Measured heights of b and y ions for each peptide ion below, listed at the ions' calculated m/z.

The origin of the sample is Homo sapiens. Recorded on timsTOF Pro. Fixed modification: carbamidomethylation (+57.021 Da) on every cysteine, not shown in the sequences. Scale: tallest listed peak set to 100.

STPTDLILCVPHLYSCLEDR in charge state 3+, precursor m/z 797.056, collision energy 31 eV
387.19 39 b4
502.21 65 b5
615.30 100 b6
645.30 70 y10++
694.84 55 y11++
728.38 81 b7
774.85 96 y12++
831.39 7 y13++
841.47 49 b8
887.93 59 y14++
942.40 41 y7
944.48 87 y15++
1001.50 57 b9
1001.99 87 y16++
1052.51 55 y17++
1100.57 40 b10
1101.04 59 y18++
1289.59 19 y10

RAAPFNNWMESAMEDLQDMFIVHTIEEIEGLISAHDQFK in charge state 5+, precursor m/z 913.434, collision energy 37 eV
272.16 62 b5++
299.18 52 b3
422.24 53 y3
479.24 91 b8++
537.27 52 y4
543.30 32 b5
544.76 100 b9++
609.28 40 b10++
652.80 60 b11++
657.35 54 b6
674.33 25 y5
745.36 43 y6
753.83 52 b13++
771.39 50 b7
832.39 78 y7
932.41 21 b16++
957.47 24 b8
984.00 72 y17++
1088.51 16 b9
1115.58 74 y10
1163.61 31 y20++
1217.55 30 b10
1304.58 30 b11
1350.67 59 y23++
1357.71 67 y12

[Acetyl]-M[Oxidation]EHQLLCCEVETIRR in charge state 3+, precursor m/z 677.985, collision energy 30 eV
337.70 58 y5++
405.69 87 b6++
456.15 76 b3
584.21 50 b4
611.79 100 y9++
668.33 70 y10++
674.39 45 y5
697.30 70 b5
724.87 77 y11++
788.90 58 y12++
810.38 32 b6
857.43 50 y13++
921.95 14 y14++
1130.44 13 b8

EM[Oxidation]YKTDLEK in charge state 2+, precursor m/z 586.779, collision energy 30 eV
277.09 100 b2
389.24 41 y3
504.27 52 y4
605.31 34 y5
733.41 53 y6
784.32 43 b6
896.47 14 y7
897.40 47 b7
1026.44 77 b8

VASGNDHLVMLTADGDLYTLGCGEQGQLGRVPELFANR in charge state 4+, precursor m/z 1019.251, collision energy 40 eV
429.21 62 b5
507.27 54 y4
619.81 47 b12++
655.33 49 b13++
712.85 48 b14++
728.90 85 y13++
792.93 17 y14++
794.38 30 b8
798.87 76 b16++
855.41 65 b17++
885.97 60 y16++
893.45 41 b9
936.94 100 b18++
987.47 88 b19++
994.49 78 y18++
1024.49 10 b10
1051.03 58 y19++
1101.56 59 y20++
1183.09 28 y21++
1238.62 42 b12
1239.63 42 y22++

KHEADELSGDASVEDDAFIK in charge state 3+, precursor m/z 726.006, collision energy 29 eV
395.20 25 b3
407.27 10 y3
412.20 35 b7++
455.72 42 b8++
466.24 33 b4
468.74 24 y8++
478.30 20 y4
484.23 27 b9++
512.25 27 y9++
541.74 100 b10++
577.26 56 b11++
581.27 16 b5
593.33 12 y5
620.78 29 b12++
633.80 58 y12++
670.31 27 b13++
677.31 33 y13++
708.36 37 y6
710.31 19 b6
734.83 29 b14++
792.34 38 b15++
823.39 34 b7
837.40 49 y7
849.86 30 b16++
885.38 32 b17++
910.43 17 b8
936.47 21 y8
955.93 33 y18++
958.91 19 b18++
967.45 13 b9
1023.50 29 y9
1082.47 25 b10
1094.54 28 y10
1153.51 6 b11
1353.62 27 y13

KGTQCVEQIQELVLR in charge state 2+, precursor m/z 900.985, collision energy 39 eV
629.40 100 y5
757.46 62 y6
870.54 80 y7
931.43 18 b8
1044.51 54 b9
1226.71 31 y10

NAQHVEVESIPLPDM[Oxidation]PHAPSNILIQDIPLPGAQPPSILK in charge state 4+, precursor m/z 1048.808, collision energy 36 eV
260.20 32 y2
454.22 67 b8++
497.73 20 b9++
504.30 99 y10++
554.28 53 b10++
560.84 39 y11++
609.37 100 y12++
654.42 46 y6
659.34 74 b12++
665.91 76 y13++
723.42 33 y14++
782.48 34 y7
787.45 47 y15++
907.43 13 b8
994.46 67 b9
1007.59 48 y10
1107.54 10 b10
1120.67 30 y11
1217.73 56 y12
1253.62 45 b23++
1310.17 29 b24++
1330.81 33 y13
1488.25 58 b27++

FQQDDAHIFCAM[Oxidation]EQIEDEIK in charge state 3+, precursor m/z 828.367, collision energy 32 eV
276.13 100 b2
389.24 28 y3
478.22 93 b8++
504.27 58 y4
633.31 44 y5
667.29 52 b11++
746.39 87 y6
842.34 33 b7
869.35 36 b14++
874.45 27 y7
925.90 78 b15++
955.43 43 b8
982.94 69 y16++
990.42 28 b16++
1003.49 24 y8
1040.45 21 y17++
1102.50 30 b9
1104.48 51 y18++
1112.45 58 b18++
1150.53 44 y9
1262.53 36 b10

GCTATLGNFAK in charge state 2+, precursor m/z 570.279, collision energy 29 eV
218.06 19 b2
218.15 15 y2
319.11 8 b3
365.22 25 y3
390.14 11 b4
479.26 19 y4
491.19 19 b5
536.28 43 y5
604.28 3 b6
649.37 20 y6
661.30 4 b7
750.41 45 y7
775.34 18 b8
821.45 100 y8
922.41 23 b9
922.50 53 y9
993.45 11 b10

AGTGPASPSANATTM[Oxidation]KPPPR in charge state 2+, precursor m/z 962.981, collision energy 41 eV
384.19 60 b5
726.34 32 b9
741.41 100 y6
1184.55 52 b14
1199.62 26 y11
1286.65 43 y12
1470.74 17 y14

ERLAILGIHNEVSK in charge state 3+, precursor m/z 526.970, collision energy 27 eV
234.14 91 y2
286.15 40 b2
333.21 33 y3
357.18 32 y6++
413.72 49 y7++
433.78 16 b8++
442.24 44 y8++
462.26 29 y4
470.27 25 b4
498.78 54 y9++
502.31 50 b9++
555.32 39 y10++
559.33 92 b10++
576.30 23 y5
583.36 73 b5
623.85 43 b11++
673.38 34 b12++
696.44 33 b6
713.36 64 y6
716.90 29 b13++
753.46 100 b7
826.44 25 y7
866.55 27 b8
883.46 7 y8
996.55 25 y9
1003.60 34 b9

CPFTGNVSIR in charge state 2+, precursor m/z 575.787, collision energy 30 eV
258.09 23 b2
288.20 12 y2
375.24 25 y3
405.16 62 b3
474.30 17 y4
506.21 13 b4
588.35 19 y5
645.37 46 y6
746.42 100 y7
776.34 8 b7
893.48 17 y8
990.54 17 y9

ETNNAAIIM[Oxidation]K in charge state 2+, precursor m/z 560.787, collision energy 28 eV
294.15 63 y2
407.23 28 y3
520.32 78 y4
530.22 100 b5
591.35 89 y5
601.26 49 b6
662.39 27 y6
776.43 74 y7
827.43 67 b8
890.48 68 y8
991.52 32 y9